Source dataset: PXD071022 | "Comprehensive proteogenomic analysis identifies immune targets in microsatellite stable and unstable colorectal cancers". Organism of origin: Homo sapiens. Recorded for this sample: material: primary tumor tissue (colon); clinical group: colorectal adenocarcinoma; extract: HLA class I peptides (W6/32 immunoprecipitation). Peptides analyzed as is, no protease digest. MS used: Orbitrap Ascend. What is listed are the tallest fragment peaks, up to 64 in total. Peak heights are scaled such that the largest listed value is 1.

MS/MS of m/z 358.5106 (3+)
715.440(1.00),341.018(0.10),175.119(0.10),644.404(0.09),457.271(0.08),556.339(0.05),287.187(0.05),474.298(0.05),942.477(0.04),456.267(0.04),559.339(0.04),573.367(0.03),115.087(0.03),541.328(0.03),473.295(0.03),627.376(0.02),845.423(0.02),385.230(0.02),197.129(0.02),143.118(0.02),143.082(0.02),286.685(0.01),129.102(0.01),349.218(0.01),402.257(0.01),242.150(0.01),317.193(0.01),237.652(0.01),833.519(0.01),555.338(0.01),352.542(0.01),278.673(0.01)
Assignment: MPNEEARAR (fairly confident, 90%)
Modified residues: none | Calculated mass: 1072.5084 Da | Matched intensity: 13% | Bond coverage: 5 of 8
Fragment annotation:
- y1+, 175.119
- y3+, 402.257
- y4+, 473.295
- y7+, 845.423
- y8+, 942.477
- y3-NH3+, 385.230
- y4-NH3+, 456.267